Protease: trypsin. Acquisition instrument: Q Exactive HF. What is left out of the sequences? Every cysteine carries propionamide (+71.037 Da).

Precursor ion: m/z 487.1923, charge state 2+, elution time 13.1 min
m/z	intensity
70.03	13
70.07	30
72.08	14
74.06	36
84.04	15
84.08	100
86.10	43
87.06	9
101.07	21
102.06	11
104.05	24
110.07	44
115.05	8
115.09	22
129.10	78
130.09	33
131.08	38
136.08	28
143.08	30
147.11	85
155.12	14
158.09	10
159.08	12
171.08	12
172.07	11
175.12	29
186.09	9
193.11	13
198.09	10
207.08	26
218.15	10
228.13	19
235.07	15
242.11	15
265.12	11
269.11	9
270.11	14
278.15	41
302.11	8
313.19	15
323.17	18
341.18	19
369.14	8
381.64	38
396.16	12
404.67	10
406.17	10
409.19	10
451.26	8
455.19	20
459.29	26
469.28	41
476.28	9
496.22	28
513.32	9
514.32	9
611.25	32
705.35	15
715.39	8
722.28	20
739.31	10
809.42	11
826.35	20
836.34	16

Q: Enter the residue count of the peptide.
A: 8 residues long.

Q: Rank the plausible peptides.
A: M[+15.9949]SQDSMMK
Estimated confidence: confident

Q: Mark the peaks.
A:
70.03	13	n/a
70.07	30	n/a
72.08	14	n/a
74.06	36	n/a
84.04	15	immonium Q-NH3
84.08	100	immonium K-NH3
86.10	43	n/a
87.06	9	n/a
101.07	21	immonium Q
102.06	11	n/a
104.05	24	immonium M
110.07	44	n/a
115.05	8	n/a
115.09	22	n/a
129.10	78	y1-H2O
130.09	33	y1-NH3
131.08	38	n/a
136.08	28	n/a
143.08	30	n/a
147.11	85	y1
155.12	14	n/a
158.09	10	n/a
159.08	12	n/a
171.08	12	b2-CH4SO
172.07	11	n/a
175.12	29	n/a
186.09	9	n/a
193.11	13	n/a
198.09	10	n/a
207.08	26	a2
218.15	10	n/a
228.13	19	n/a
235.07	15	b2
242.11	15	n/a
265.12	11	n/a
269.11	9	n/a
270.11	14	n/a
278.15	41	y2
302.11	8	n/a
313.19	15	n/a
323.17	18	n/a
341.18	19	n/a
369.14	8	n/a
381.64	38	n/a
396.16	12	n/a
404.67	10	y7-H2O++
406.17	10	n/a
409.19	10	y3
451.26	8	n/a
455.19	20	p-CH4SO++
459.29	26	n/a
469.28	41	n/a
476.28	9	n/a
496.22	28	y4
513.32	9	n/a
514.32	9	n/a
611.25	32	y5
705.35	15	n/a
715.39	8	n/a
722.28	20	y6-NH3
739.31	10	y6
809.42	11	n/a
826.35	20	y7
836.34	16	n/a

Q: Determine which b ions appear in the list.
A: b2.